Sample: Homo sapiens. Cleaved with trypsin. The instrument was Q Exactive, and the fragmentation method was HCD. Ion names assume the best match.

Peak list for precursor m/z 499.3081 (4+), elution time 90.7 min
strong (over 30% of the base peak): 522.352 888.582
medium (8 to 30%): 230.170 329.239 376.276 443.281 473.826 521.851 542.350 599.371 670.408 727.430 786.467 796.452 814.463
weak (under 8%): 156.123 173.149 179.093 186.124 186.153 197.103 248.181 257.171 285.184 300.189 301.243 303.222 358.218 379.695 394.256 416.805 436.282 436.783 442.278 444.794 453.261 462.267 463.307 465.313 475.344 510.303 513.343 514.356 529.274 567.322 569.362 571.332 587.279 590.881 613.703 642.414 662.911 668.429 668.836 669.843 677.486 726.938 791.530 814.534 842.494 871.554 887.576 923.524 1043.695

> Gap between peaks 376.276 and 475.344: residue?
The peaks are 99.068 apart, matching valine (V) with residue mass 99.068.

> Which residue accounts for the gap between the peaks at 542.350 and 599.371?
The separation is 57.021, consistent with glycine (G) at residue mass 57.021.

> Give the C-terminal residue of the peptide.
K (lysine).

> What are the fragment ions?
376.276 is y1 +K(tmt) | 475.344 is y2 +V | 416.805 is y3++ +K(tmt) | 473.826 is y4++ +N | 1043.695 is y5 +P | 522.352 is y5++ | 590.881 is y6++ +H | 394.256 is y6+++ | 662.911 is y8++ +GS | 442.278 is y8+++ | 726.938 is y10++ +GA | 329.239 is b1 +(tmt)-V | 443.281 is b2 +N | 542.350 is b3 +V | 599.371 is b4 +G | 670.408 is b5 +A | 727.430 is b6 +G | 814.463 is b7 +S | 465.313 is y4-NH3++ | 796.452 is b7-H2O | 301.243 is a1 | 514.356 is a3 | 642.414 is a5 | 786.467 is a7 | 569.362 is int(PNK(tmt)) | 668.429 is int(PNK(tmt)V) | 230.170 is intact tag

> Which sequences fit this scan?
(tmt)-VNVGAGSHPNK(tmt)VK(tmt), 99%

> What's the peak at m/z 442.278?
For m/z 442.278, the assignment is y8+++: the last 8 residues (GSHPNKVK), charge 3+.

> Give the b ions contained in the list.
b1, b2, b3, b4, b5, b6 and b7.

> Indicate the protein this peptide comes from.
Filamin-A (FLNA, P21333), residues 761 to 773.